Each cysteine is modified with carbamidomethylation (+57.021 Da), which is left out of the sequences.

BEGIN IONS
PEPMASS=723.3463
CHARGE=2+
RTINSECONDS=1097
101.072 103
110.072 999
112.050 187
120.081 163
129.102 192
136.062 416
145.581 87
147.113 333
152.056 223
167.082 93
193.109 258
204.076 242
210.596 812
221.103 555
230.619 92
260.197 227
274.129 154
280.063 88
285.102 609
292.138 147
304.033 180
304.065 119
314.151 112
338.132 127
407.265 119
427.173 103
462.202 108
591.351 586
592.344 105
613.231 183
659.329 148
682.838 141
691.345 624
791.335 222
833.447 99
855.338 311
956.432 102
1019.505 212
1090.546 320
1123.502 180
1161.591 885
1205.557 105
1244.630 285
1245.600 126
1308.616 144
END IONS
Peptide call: HM(ox)AAGENQPSFIK
Match confidence: very strong
Modifications: oxidation on M2 | Formula: C62H96N18O20S | Calculated mass: 1444.6769 Da | Precursor error: +0.8 ppm | Share of listed intensity explained: 65% | Neutral mass: 1444.678 Da
Peak assignments: 147.113: y(1) +K, 260.197: y(2) +I, 407.265: y(3) +F, 591.351: y(5) +PS, 833.447: y(7) +NQ, 1019.505: y(9) +GE, 1090.546: y(10) +A, 1161.591: y(11) +A, 1308.616: y(12) +M(ox), 285.102: b(2) +HM(ox), 427.173: b(4) +AA, 613.231: b(6) +GE, 855.338: b(8) +NQ, 129.102: y(1)-H2O, 1244.630: y(12)-CH4SO, 221.103: b(2)-CH4SO, 292.138: b(3)-CH4SO, 338.132: b(3)-H2O, 791.335: b(8)-CH4SO, 691.345: precursor-CH4SO^2, 101.072: immonium Q, 110.072: immonium H, 120.081: immonium F

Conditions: Material from Toxoplasma gondii was analysed. The study characterizes a predicted protein phosphatase 2A complex (PP2A-2) and Daughter Cell Scaffold proteins needed for cytokinetic abscission in Toxoplasma gondii tachyzoites. Co-immunoprecipitation of epitope-tagged PP2A-A2 (myc) and PP2A-C2 (Ty) from conditional knockdown strains, with the parental DiCre strain as control, was analysed by mass spectrometry to find interacting partners, in one biological replicate; the soluble input fraction was also analysed. The peptides result from digestion with trypsin. For these measurements the instrument was Q Exactive HF.